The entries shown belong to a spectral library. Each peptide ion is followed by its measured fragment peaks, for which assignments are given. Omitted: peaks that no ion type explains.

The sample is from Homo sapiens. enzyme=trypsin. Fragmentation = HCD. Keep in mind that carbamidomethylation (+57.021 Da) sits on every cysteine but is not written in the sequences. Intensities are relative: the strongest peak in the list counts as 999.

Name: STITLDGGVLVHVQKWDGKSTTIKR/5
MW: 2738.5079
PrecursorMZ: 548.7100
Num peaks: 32
101.072 98 Imm-Q
110.072 999 Imm-H
161.092 188 a2
171.077 88 b2-H2O
175.119 253 y1
189.087 233 b2
214.118 87 internal GGV
230.077 170 internal DGG
284.161 179 b3-H2O
301.150 96 internal DGK
329.145 148 internal DGGV
350.218 75 internal LVH
445.773 151 y8(2+)
503.287 63 y9(2+)
561.981 151 y14(3+)
595.004 67 y15(3+)
595.336 106 y15(3+) 13C
596.331 77 y10(2+)
618.399 74 y5
632.700 129 y16(3+)
703.735 117 y19(3+)
705.426 263 y6
715.892 84 y12-NH3(2+)
742.078 215 y20(3+)
773.939 135 y13(2+)
774.443 154 y13(2+) 13C
842.467 275 y14(2+)
890.541 162 y8
892.003 124 y15(2+)
948.550 123 y16(2+)
1005.569 124 y9
1191.658 69 y10
Chance of being right: 0.99